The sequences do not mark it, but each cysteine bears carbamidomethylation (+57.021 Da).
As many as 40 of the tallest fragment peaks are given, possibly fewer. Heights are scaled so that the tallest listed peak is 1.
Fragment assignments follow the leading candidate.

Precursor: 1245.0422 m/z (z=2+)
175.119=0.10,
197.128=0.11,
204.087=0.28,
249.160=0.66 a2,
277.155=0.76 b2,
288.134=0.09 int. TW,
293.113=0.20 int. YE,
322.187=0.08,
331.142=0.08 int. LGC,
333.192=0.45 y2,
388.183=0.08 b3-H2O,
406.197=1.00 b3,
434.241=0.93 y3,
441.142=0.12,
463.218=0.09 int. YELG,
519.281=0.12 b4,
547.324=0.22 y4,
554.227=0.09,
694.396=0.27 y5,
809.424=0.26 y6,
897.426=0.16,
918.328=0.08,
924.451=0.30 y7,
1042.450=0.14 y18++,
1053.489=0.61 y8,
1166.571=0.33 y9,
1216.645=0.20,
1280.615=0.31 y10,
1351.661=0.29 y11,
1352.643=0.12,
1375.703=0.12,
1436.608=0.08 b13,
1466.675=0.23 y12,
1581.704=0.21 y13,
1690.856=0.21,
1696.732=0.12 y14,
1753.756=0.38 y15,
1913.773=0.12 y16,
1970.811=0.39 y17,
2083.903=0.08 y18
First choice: LYELGCGDDDANIEDDFITWK (prob. 99%)
Modifications: only the fixed ones | Elemental formula: C109H157N25O40S | Calculated mass: 2488.0740 Da | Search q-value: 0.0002 | Neutral mass: 2488.070 Da | Order not shown by the fragments: L1-Y2, W20-K21

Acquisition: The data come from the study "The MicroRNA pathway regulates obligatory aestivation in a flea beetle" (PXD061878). Taxon: Psylliodes chrysocephalus. Conditions of this sample: material: whole body, adult females (pool of 4). The protease here was trypsin. Run on Q Exactive, fragmented with HCD.